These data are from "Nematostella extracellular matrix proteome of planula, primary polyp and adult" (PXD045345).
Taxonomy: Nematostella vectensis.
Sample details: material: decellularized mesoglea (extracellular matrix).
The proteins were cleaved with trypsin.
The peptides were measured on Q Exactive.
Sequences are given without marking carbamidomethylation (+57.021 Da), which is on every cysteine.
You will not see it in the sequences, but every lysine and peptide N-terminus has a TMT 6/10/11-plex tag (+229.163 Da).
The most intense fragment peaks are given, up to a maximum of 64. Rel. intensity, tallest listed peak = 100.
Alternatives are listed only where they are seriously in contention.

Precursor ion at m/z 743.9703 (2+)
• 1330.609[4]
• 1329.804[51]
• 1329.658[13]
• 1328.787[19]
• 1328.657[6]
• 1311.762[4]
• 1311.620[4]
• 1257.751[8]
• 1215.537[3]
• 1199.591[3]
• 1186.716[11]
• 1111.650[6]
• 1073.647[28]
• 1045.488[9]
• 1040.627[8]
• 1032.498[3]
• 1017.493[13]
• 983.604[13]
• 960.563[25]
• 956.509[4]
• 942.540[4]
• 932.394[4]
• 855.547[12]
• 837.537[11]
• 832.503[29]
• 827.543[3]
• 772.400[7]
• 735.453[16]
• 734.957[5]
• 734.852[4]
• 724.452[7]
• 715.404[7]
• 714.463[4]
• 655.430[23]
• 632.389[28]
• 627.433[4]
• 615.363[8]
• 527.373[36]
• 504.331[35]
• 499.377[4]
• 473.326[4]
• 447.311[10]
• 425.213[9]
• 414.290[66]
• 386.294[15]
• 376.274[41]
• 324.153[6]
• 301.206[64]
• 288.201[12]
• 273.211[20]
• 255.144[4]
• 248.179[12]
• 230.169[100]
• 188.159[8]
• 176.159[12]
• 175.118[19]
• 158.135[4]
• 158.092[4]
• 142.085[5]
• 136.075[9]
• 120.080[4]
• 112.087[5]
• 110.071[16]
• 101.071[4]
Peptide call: AIIQSIQGAK
Estimated confidence: 0.99
Mods: only the fixed ones
Formula: C61[13C]8H121N15[15N]2O18
Mass error: -1.6 ppm
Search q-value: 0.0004
Precursor neutral mass: 1485.926 Da
Order not fixed by the main ion series: S5-I6
Annotation: imm. Q 101.071 | tag ion 230.169 | a1 273.211 | b1 301.206 | y1 376.274 | a2 386.294 | b2 414.290 | y2 447.311 | a3 499.377 | y3 504.331 | b3 527.373 | y4-NH3 615.363 | a4 627.433 | y4 632.389 | b4 655.430 | b5-H2O 724.452 | precursor-H2O++ 734.957 | precursor-NH3++ 735.453 | y6 832.503 | b6-H2O 837.537 | b6 855.547 | y7 960.563 | b7 983.604 | b8 1040.627 | y8 1073.647